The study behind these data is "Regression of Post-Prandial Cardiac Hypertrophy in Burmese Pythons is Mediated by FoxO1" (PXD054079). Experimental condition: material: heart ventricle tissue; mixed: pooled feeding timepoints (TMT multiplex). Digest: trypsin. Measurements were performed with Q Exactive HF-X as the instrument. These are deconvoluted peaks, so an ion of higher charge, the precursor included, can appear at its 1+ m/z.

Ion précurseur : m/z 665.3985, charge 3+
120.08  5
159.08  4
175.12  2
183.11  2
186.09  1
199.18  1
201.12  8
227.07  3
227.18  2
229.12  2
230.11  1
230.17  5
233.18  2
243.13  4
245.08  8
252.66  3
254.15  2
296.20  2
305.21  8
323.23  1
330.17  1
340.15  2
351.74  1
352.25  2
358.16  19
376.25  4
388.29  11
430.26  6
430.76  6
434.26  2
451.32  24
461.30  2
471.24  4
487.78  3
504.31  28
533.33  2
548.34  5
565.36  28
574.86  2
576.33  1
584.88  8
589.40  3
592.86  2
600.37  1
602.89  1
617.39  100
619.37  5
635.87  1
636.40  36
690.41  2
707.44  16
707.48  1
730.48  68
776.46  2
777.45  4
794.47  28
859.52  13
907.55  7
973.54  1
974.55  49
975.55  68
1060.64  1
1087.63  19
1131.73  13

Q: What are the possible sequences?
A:
  [TMTpro]-AQIIEDILSAANK[TMTpro], probability 99%

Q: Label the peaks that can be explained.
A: 451.32 is y1, 565.36 is y2, 636.40 is y3, 707.44 is y4, 794.47 is y5, 907.55 is y6, 376.25 is b1, 504.31 is b2, 617.39 is b3, 730.48 is b4, 859.52 is b5, 974.55 is b6, 1087.63 is b7, 548.34 is y2-NH3, 619.37 is y3-NH3, 690.41 is y4-NH3, 776.46 is y5-H2O, 777.45 is y5-NH3, 600.37 is b3-NH3, 589.40 is a3, 159.08 is internal SA, 183.11 is internal LS-H2O, 186.09 is internal AN, 199.18 is internal II-CO, 201.12 is internal LS, 227.07 is internal ED-H2O, 227.18 is internal II, 229.12 is internal DI, 230.11 is internal SAA, 243.13 is internal IE, 245.08 is internal ED, 340.15 is internal IED-H2O, 358.16 is internal IED, 471.24 is internal IIED, 305.21 is tag ion

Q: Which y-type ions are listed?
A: y1, y2, y3, y4, y5 and y6.

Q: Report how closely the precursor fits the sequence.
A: Against the calculated m/z of 665.3974, the error is +1.6 ppm.

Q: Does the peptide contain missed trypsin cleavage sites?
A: No missed sites.